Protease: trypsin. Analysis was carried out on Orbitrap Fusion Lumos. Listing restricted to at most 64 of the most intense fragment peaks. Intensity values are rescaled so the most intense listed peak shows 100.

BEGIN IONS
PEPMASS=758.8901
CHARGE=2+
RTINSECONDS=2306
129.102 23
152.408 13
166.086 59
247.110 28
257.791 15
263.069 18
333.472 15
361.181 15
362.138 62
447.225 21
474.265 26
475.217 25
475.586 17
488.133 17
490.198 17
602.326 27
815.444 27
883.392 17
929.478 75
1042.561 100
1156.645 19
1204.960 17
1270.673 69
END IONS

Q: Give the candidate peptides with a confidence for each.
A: VM[Oxidation]DILNNVQLEGR
Certainty: confident

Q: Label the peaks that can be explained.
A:
ion	m/z
y3	361.181
y4	474.265
y5	602.326
y8	929.478
y9	1042.561
y11	1270.673
b2	247.110
b3	362.138
b4	475.217
a4	447.225
M[Oxidation]D internal	263.069

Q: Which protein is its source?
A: RNA helicase (Fjoh_2402, A5FH88), residues 517 to 529.

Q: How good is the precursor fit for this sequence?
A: m/z (calc) = 758.8930; error = -3.9 ppm.